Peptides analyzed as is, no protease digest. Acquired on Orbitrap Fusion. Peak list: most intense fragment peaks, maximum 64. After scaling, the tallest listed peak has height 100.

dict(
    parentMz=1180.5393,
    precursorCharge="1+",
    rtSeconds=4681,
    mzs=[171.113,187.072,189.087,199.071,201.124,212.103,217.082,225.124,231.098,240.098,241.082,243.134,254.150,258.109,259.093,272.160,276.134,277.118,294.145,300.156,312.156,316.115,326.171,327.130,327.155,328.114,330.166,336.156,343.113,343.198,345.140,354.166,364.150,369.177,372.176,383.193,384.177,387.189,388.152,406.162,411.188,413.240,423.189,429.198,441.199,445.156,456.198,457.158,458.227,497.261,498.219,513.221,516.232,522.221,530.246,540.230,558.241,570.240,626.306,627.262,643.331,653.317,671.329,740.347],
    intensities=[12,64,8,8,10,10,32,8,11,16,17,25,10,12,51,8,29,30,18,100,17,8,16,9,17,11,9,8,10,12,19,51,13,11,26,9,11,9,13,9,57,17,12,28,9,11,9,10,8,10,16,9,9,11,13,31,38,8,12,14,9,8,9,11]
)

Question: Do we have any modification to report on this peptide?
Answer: Nope.

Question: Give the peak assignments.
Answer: 294.145 -> y2, 423.189 -> y3, 259.093 -> b2, 372.176 -> b3, 429.198 -> b4, 558.241 -> b5, 671.329 -> b6, 276.134 -> y2-H2O, 540.230 -> b5-H2O, 653.317 -> b6-H2O, 740.347 -> b7-H2O, 231.098 -> a2, 530.246 -> a5, 643.331 -> a6, 300.156 -> internal-ELG, 312.156 -> internal-ELS-H2O, 327.130 -> internal-SEQ-H2O, 330.166 -> internal-ELS, 345.140 -> internal-SEQ, 387.189 -> internal-GELS, 413.240 -> internal-LGEL, 458.227 -> internal-LSEQ

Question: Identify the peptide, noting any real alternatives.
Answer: EELGELSEQF
Certainty: 0.99

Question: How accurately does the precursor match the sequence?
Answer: By calculation the m/z is 1180.5368, which means an error of +2.1 ppm.